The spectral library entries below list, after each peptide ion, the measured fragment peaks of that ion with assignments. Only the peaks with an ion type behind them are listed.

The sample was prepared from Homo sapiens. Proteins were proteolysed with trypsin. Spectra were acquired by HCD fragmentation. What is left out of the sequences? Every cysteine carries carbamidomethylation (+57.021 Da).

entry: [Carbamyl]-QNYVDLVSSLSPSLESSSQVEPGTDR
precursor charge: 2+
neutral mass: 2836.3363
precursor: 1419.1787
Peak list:
269.087 = 2 "b2-NH3"
278.113 = 1 "int NY"
286.114 = 14 "b2"
290.145 = 3 "y2"
377.181 = 2 "int NYV"
391.193 = 1 "y3"
421.182 = 8 "a3"
432.150 = 5 "b3-NH3"
448.213 = 2 "y4"
449.176 = 45 "b3"
492.207 = 8 "int NYVD"
520.252 = 1 "a4"
527.257 = 1 "y5-H2O"
528.240 = 1 "y5-NH3"
531.218 = 4 "b4-NH3"
545.266 = 100 "y5"
548.245 = 38 "b4"
646.245 = 7 "b5-NH3"
656.298 = 4 "y6-H2O"
663.271 = 51 "b5"
674.308 = 35 "y6"
748.359 = 2 "a6"
758.343 = 1 "b6-H2O"
759.329 = 5 "b6-NH3"
773.376 = 9 "y7"
776.355 = 56 "b6"
847.426 = 1 "a7"
857.412 = 1 "b7-H2O"
858.397 = 4 "b7-NH3"
875.423 = 49 "b7"
901.436 = 4 "y8"
944.444 = 3 "b8-H2O"
945.433 = 2 "b8-NH3"
962.454 = 9 "b8"
988.466 = 6 "y9"
1031.479 = 2 "b9-H2O"
1075.498 = 4 "y10"
1079.531 = 1 "y21-NH3++"
1144.557 = 5 "b10-H2O"
1162.530 = 11 "y11"
1249.601 = 2 "b11"
1291.575 = 7 "y12"
1404.657 = 3 "y13"
1491.688 = 3 "y14"
1570.729 = 2 "y15-H2O"
1588.743 = 59 "y15"
1657.760 = 2 "y16-H2O"
1675.776 = 43 "y16"
1788.856 = 9 "y17"
1875.892 = 9 "y18"
1945.908 = 2 "y19-NH3"
1962.931 = 27 "y19"
2062.000 = 6 "y20"
2290.092 = 3 "y22"
Certainty: 99%